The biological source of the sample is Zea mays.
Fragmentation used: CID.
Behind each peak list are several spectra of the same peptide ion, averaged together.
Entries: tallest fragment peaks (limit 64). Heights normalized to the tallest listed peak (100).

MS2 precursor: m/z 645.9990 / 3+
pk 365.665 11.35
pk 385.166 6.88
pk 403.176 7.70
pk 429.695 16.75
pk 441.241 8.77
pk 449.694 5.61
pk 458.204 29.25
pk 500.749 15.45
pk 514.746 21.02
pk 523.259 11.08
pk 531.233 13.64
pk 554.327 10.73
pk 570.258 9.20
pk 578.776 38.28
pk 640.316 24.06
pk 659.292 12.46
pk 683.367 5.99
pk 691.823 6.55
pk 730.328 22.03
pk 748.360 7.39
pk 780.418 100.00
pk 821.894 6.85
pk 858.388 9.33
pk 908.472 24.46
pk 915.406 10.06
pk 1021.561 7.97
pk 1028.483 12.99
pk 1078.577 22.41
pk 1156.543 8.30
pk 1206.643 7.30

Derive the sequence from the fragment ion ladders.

Charge 3+ and m/z 645.9990 put the neutral mass of the precursor at 1934.975 Da.

y series, C-terminal end first, starting from the mass of water plus a proton (19.018):
y ion 441.241: +422.223 = an open gap
y ion 554.327: +113.086 = L/I
y ion 683.367: +129.040 = E
y ion 780.418: +97.051 = P
y ion 908.472: +128.054 = Q
y ion 1021.561: +113.089 = L/I
y ion 1078.577: +57.016 = G
y ion 1206.643: +128.066 = Q
Step from the final y ion to the whole peptide (MH+): 729.34 = an open gap

b series | from N-terminus | start H+ (1.007):
b ion 403.176: +402.169 = an open gap
b ion 531.233: +128.057 = Q
b ion 659.292: +128.059 = Q
b ion 730.328: +71.036 = A
b ion 858.388: +128.060 = Q
b ion 915.406: +57.018 = G
b ion 1028.483: +113.077 = L/I
b ion 1156.543: +128.060 = Q

Combined: {402.169}QQAQGLQPEL{422.223}. These steps give only the mass of each gap. I and L are not distinguished.

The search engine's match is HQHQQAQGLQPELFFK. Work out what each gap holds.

402.169 Da is HQH, whose residues add up to 402.176.
422.223 Da is FFK, whose residues add up to 422.232.
Whole peptide: calculated 1934.975 Da, measured 1934.975.

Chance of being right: 99%
Annotation: {"365.67": "b6²⁺", "385.17": "b3-H2O", "403.18": "b3", "429.70": "b7²⁺", "441.24": "y3", "449.69": "b8-NH3²⁺", "458.20": "b8²⁺", "514.75": "b9²⁺", "531.23": "b4", "554.33": "y4", "570.26": "b10-NH3²⁺", "578.78": "b10²⁺", "640.32": "prec-NH3³⁺", "659.29": "b5", "683.37": "y5", "691.82": "b12²⁺", "730.33": "b6", "748.36": "b13²⁺", "780.42": "y6", "821.89": "b14²⁺", "858.39": "b7", "908.47": "y7", "915.41": "b8", "1021.56": "y8", "1028.48": "b9", "1078.58": "y9", "1156.54": "b10", "1206.64": "y10"}